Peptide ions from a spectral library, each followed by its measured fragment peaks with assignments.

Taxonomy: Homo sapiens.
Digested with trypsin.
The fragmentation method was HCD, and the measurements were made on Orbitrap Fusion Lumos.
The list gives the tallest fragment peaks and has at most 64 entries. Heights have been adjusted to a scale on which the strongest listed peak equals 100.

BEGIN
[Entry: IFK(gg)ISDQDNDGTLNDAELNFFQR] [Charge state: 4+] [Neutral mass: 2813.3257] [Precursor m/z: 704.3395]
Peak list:
157.097  8.9
175.118  16.9 y1
178.204  38.1
178.225  73.5
187.072  13.4 int(DA)
215.135  10.9
228.133  15.1 int(LN)
230.077  11.3 int(DN)
233.164  38.1 a2
242.122  11.4
242.150  32.0
257.967  10.4
261.160  18.2 b2
289.249  10.8
303.180  17.2 y2
428.285  22.0
450.247  44.8 y3
503.297  22.1 b3
515.320  14.2
597.312  47.5 y4
598.307  13.4
616.383  28.0 b4
678.382  49.3
694.325  19.6 y5-NH3
711.357  100.0 y5
715.828  14.3 b12-H2O++
777.450  32.1
807.434  14.6
817.443  12.9
824.443  64.5 y6
847.960  13.7
876.411  15.5
890.526  35.3
896.430  15.7
936.465  12.1 y7-NH3
953.482  55.5 y7
959.542  14.0
1007.480  15.6
1019.579  26.1
1024.526  17.2 y8
1031.455  16.8
1122.558  15.1
1840.778  14.6
END
Reliability: firm

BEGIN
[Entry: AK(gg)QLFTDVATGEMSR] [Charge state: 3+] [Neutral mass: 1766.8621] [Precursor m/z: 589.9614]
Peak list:
175.118  5.7 y1
178.219  50.7
187.108  5.0
199.180  6.0
203.431  4.7
210.207  4.6
217.082  12.2 int(TD)
262.153  7.0 y2
271.139  10.1
307.113  5.5
314.183  11.8 b2
367.168  13.5 y7-H2O++
377.162  5.7
393.192  11.3 y3
402.228  7.3 b6++
417.217  5.2
442.241  11.1 b3
450.735  9.9 b7-H2O++
456.287  6.2
459.738  15.1 b7++
486.271  8.3
522.233  6.8 y4
523.245  6.3
554.295  6.2
555.325  15.3 b4
579.257  78.7 y5
584.310  7.2
601.342  19.5
680.304  100.0 y6
702.393  24.7 b5
710.347  6.7
733.330  26.1 y7-H2O
751.342  92.7 y7
753.340  7.6
803.434  9.0 b6
832.396  9.4 y8-H2O
850.416  18.4 y8
900.462  8.7 b7-H2O
907.452  11.6
918.468  58.6 b7
947.422  9.4 y9-H2O
948.444  8.5
965.445  11.4 y9
1017.540  10.0 b8
1018.530  7.7
1048.481  7.5 y10-H2O
1066.485  7.8 y10
END
Reliability: firm